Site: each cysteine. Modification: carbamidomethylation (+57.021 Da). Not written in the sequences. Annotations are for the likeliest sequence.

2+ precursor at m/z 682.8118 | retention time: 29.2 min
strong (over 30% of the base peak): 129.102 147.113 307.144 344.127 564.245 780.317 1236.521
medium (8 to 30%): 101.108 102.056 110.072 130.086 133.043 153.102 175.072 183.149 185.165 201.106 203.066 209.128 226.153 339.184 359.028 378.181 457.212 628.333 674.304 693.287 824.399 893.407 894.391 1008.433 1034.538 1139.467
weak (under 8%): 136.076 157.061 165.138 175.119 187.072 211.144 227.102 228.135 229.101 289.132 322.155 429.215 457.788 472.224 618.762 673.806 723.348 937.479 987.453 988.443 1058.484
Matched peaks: y(1) = 147.113, y(2) = 307.144, y(3) = 378.181, y(5) = 564.245, y(6) = 693.287, y(7) = 780.317, y(8) = 893.407, y(9) = 1008.433, y(10) = 1139.467, y(11) = 1236.521, y(11)++ = 618.762, b(2) = 226.153, b(4) = 472.224, b(9) = 987.453, b(10) = 1058.484, y(1)-H2O = 129.102, y(1)-NH3 = 130.086, y(2)-H2O = 289.132, b(2)-NH3 = 209.128, b(3)-H2O = 339.184, a(1) = 101.108, prec-H2O++ = 673.806, prec-NH3++ = 674.304, internal EG = 187.072, internal PM-CO = 201.106, internal PM = 229.101, internal PMD = 344.127, internal PMDL = 457.212, immonium E = 102.056, immonium C(cam) = 133.043
Top candidate: KPMDLSEGEACK
Estimated confidence: secure, 99%
Mods: only the fixed ones; Chemical formula: C55H93N15O21S2; Error: -1.6 ppm; Matched intensity: 72%; Bond coverage: 10 of 11; Neutral mass: 1363.609 Da

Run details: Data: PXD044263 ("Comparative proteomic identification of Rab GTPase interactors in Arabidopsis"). Organism of origin: Arabidopsis thaliana. Sample details: strain: Col-0; material: roots; treatment: naphthyl acetic acid; dose: 5 µM; time: 3 days after treatment (17 days growth); medium: 0.3x Murashige and Skoog, 1% sucrose, liquid; extract: anti-GFP co-immunoprecipitation of crosslinked microsomes. Cleaved with trypsin. For these measurements the instrument was Q Exactive.